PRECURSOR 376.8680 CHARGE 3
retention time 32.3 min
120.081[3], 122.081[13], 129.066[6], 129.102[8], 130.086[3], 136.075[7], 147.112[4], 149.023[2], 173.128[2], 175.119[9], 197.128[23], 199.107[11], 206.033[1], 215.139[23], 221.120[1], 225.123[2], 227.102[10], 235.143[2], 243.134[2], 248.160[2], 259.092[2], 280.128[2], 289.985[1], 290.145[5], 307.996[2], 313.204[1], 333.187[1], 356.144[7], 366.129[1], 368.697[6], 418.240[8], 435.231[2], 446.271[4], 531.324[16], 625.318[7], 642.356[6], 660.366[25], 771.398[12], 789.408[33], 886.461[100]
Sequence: ELPDTVGELR
Conf.: 0.70
Runners-up: nothing close
Neutral mass: 1127.582 Da
Fragment assignments:
175.119,y1
215.139,a2
225.123,b2-18
243.134,b2
771.398,y7-18
789.408,y7
886.461,y8

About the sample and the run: Species: Homo sapiens. Protease: trypsin. Instrument for these spectra: Q Exactive HF.